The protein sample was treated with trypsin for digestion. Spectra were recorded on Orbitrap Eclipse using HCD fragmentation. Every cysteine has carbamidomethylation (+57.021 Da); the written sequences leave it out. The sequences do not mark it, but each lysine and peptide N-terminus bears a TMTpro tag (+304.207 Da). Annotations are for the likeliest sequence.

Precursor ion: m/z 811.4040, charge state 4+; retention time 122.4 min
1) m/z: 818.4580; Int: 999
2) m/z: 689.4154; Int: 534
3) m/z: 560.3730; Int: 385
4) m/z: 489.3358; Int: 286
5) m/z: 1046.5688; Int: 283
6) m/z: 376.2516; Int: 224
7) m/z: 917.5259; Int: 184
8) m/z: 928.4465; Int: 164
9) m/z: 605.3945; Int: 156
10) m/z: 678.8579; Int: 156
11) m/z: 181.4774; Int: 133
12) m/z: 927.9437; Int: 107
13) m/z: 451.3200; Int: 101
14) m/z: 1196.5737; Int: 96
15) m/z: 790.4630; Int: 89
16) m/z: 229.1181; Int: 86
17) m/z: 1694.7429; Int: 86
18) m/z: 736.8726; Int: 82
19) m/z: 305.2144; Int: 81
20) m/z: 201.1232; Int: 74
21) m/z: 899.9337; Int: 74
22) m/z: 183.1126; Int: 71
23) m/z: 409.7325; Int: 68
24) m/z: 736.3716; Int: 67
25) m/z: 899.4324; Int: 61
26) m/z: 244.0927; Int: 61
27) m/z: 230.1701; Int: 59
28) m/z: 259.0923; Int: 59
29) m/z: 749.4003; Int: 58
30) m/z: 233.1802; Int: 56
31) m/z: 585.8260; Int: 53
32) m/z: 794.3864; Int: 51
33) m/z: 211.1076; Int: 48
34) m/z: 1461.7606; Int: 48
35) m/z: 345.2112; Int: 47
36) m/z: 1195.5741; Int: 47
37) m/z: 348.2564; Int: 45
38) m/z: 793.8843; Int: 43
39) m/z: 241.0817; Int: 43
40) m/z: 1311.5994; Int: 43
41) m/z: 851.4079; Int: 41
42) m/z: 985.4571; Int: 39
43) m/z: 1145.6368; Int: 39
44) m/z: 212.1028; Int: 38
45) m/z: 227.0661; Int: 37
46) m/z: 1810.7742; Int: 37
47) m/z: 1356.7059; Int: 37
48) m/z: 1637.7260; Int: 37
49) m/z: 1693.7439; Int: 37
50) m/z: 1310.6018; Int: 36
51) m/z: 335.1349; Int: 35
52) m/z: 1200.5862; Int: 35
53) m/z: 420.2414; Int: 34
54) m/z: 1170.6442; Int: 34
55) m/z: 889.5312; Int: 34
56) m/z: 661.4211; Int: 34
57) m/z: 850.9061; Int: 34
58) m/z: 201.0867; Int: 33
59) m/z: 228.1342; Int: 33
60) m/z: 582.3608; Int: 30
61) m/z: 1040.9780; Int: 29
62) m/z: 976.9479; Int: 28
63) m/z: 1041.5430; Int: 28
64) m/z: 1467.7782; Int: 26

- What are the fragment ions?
  451.3200 -> y1, 605.3945 -> y3, 1170.6442 -> y7, 585.8260 -> y7^2, 1356.7059 -> y9, 678.8579 -> y9^2, 736.3716 -> y10^2, 793.8843 -> y11^2, 850.9061 -> y12^2, 899.4324 -> y13^2, 927.9437 -> y14^2, 985.4571 -> y15^2, 376.2516 -> b1, 489.3358 -> b2, 560.3730 -> b3, 689.4154 -> b4, 818.4580 -> b5, 917.5259 -> b6, 1046.5688 -> b7, 1145.6368 -> b8, 976.9479 -> y15-17^2, 1040.9780 -> y16-17^2, 1310.6018 -> b21-18^2, 348.2564 -> a1, 661.4211 -> a4, 790.4630 -> a5, 889.5312 -> a6, 201.0867 -> int. AE, 201.1232 -> int. EV-28, 211.1076 -> int. EV-18, 212.1028 -> int. PN, 228.1342 -> int. VQ, 229.1181 -> int. EV, 241.0817 -> int. EE-18, 244.0927 -> int. QD, 259.0923 -> int. EE, 305.2144 -> tag ion, 736.8726 -> y10^2 iso1, 794.3864 -> y11^2 iso1, 851.4079 -> y12^2 iso1, 899.9337 -> y13^2 iso1, 928.4465 -> y14^2 iso1

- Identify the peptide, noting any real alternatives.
  1) ALAEEVEVQDGPNDDGEMFMRPGK 0.99